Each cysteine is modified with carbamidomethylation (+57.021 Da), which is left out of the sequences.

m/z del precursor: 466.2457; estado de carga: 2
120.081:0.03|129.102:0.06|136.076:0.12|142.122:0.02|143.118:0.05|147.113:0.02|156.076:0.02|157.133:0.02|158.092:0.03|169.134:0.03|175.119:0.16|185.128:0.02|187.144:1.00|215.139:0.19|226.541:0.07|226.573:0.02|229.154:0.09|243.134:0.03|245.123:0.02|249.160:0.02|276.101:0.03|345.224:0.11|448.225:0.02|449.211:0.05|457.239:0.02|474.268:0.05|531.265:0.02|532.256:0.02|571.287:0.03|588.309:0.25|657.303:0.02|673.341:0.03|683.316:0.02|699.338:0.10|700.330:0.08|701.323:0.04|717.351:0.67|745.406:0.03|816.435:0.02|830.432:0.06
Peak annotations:
* 175.119 = y1
* 345.224 = y3
* 474.268 = y4
* 588.309 = y5
* 717.351 = y6
* 830.432 = y7
* 215.139 = b2
* 158.092 = y1-NH3
* 571.287 = y5-NH3
* 699.338 = y6-H2O
* 700.330 = y6-NH3
* 187.144 = a2
* 457.239 = parent-H2O 2+
* 243.134 = int(LE)
Hits:
* TLENEGLR: very high
Elemental formula: C38H66N12O15; Calculated mass: 930.4771 Da; Bonds covered: 6 of 7; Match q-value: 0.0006; Species: Fervidobacterium changbaicum; Precursor neutral mass: 930.477 Da; Order taken from the database: G6-L7

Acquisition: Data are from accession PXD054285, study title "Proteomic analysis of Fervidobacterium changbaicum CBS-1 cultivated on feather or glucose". The sample is from Fervidobacterium changbaicum. Bead-beating protein extraction, short SDS-PAGE migration, single band excision, cysteine alkylation, trypsin digestion; Exploris 480 data-dependent acquisition, label-free spectral counting. The sample: strain: CBS-1; genome: CP026721. Proteins were subjected to digestion with trypsin. These spectra were measured on Orbitrap Exploris 480.